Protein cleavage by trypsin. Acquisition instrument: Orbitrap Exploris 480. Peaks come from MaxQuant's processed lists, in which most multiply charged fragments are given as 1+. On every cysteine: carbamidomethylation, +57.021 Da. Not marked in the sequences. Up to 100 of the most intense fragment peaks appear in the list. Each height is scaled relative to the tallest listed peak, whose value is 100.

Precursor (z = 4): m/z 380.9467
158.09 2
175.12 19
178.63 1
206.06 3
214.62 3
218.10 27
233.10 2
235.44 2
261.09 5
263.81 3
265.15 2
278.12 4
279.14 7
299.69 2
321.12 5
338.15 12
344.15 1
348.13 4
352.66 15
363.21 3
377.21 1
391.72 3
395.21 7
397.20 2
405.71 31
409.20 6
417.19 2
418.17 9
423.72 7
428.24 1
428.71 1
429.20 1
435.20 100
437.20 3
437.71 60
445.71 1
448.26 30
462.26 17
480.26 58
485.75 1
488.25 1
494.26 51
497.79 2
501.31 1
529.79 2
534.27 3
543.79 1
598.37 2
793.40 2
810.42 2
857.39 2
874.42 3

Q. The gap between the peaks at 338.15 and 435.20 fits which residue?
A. The separation is 97.05, consistent with proline (P) at residue mass 97.05.

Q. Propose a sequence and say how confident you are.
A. RRDEM[Oxidation]LGLVPM[Dioxidation]R
Estimated confidence: strong

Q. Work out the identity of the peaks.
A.
mz,ion
158.09,y1-NH3
175.12,y1
214.62,b3++
218.10,y3++
233.10,PM[Dioxidation]-CO internal
235.44,b5+++
261.09,PM[Dioxidation] internal
279.14,b4++
321.12,y2-NH3
338.15,y2
344.15,b5-NH3++
352.66,b5++
409.20,b6++
417.19,y3-H2O
418.17,y3-NH3
428.24,b3
428.71,b7-H2O++
429.20,b7-NH3++
435.20,y3
437.71,b7++
485.75,b8-NH3++
494.26,b8++
534.27,y4
543.79,b9++
810.42,b7-CH4SO
857.39,b7-NH3
874.42,b7

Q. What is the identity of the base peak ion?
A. The peak at m/z 435.20 comes from y3, that is, the last 3 residues (PMR), charge 1+.